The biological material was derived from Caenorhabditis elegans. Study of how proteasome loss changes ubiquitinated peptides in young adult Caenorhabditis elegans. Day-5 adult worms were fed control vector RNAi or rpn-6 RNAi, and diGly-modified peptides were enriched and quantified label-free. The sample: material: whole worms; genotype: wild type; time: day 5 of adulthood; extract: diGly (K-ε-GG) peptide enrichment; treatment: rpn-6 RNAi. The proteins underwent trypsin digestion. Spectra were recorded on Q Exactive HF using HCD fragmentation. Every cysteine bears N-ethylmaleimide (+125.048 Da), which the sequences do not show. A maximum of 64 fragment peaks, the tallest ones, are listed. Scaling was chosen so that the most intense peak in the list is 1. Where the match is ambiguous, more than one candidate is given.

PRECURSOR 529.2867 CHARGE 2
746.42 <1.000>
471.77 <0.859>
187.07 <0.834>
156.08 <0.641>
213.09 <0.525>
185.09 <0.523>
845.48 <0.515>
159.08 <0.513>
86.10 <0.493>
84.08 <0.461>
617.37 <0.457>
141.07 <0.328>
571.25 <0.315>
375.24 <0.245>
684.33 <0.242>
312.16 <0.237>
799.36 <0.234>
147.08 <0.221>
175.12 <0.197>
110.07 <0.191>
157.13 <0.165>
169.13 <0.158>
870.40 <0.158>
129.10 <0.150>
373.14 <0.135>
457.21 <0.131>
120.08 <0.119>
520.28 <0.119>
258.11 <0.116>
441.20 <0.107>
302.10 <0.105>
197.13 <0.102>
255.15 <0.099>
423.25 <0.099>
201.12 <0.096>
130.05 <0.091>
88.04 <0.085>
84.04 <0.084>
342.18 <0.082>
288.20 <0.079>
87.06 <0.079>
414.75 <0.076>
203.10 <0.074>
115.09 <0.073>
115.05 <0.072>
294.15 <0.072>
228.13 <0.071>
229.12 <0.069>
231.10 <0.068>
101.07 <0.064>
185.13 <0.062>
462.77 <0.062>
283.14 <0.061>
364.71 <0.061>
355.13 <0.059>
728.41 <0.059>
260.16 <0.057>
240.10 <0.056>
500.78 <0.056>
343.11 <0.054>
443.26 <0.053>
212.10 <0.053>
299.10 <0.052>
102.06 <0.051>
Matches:
1. DPVEK(+114.04)SLR	high
PTMs: a diglycine remnant of ubiquitin on K5; Monoisotopic mass: 1056.5564 Da; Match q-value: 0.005; Species: Caenorhabditis elegans
Ion assignments:
Imm-E-H2O	84.04
Imm-L/I	86.10
a1	88.04
Imm-E	102.06
int. PV-CO	169.13
y1	175.12
a2	185.09
int. PV	197.13
int. SL	201.12
b2	213.09
int. VE	229.12
y2	288.20
b3-H2O	294.15
b3	312.16
y5-H2O²⁺	364.71
y3	375.24
y6²⁺	423.25
b4	441.20
int. K(+114.04)SL	443.26
y7-H2O²⁺	462.77
y7²⁺	471.77
prec-H2O²⁺	520.28
y4	617.37
y5-H2O	728.41
y5	746.42
y6	845.48